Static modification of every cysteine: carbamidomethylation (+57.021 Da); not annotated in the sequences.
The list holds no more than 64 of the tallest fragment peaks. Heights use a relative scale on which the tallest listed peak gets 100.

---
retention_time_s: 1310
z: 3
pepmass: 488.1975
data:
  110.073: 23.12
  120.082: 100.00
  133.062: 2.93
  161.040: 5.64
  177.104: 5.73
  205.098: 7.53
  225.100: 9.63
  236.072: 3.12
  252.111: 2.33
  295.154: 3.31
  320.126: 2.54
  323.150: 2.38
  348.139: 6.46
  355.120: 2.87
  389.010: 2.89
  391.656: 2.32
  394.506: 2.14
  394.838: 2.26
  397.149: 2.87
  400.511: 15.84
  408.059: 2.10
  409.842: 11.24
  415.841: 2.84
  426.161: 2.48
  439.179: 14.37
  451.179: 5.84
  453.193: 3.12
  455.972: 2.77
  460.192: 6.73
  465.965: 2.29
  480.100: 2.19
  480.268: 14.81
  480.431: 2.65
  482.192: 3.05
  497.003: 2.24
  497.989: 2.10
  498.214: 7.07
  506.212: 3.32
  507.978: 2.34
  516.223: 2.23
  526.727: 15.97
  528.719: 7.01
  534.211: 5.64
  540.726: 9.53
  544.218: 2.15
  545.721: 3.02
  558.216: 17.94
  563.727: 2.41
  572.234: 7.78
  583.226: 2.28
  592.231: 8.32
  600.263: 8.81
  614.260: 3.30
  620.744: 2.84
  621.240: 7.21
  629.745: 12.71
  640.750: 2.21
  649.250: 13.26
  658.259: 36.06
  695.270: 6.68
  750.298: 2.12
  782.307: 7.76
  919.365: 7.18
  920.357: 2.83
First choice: FGDSHHSHAGGHCG
Estimated confidence: confident
Close rivals: nothing close
Mods: only the fixed ones
Calculated monoisotopic mass: 1461.5592 Da
Mass error: +7.8 ppm
Matched intensity: 64%
Bonds covered: 9 of 13
Protein match: N-alpha-acetyltransferase 40 (NAA40, Q86UY6)
Location: 220-233
Precursor neutral mass: 1461.571 Da
Peak identities: [(110.073, "H immonium"), (120.082, "F immonium"), (177.104, "a2"), (205.098, "b2"), (225.100, "int(SH)"), (236.072, "y2"), (252.111, "int(GGH)"), (320.126, "b3"), (323.150, "int(HAGG)"), (348.139, "y7++"), (355.120, "y3-H2O"), (391.656, "y8++"), (397.149, "int(GDSH)"), (451.179, "y9-H2O++"), (453.193, "b8++"), (460.192, "y9++"), (482.192, "p-H2O+++"), (516.223, "a5"), (528.719, "y10++"), (544.218, "b5"), (558.216, "y6"), (572.234, "y11++"), (614.260, "b12++"), (620.744, "y12-H2O++"), (629.745, "y12++"), (649.250, "y13-H2O++"), (658.259, "y13++"), (695.270, "y7"), (750.298, "b7-H2O"), (782.307, "y8"), (919.365, "y9")]

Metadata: Sample origin: Homo sapiens. Spectra were acquired by HCD fragmentation.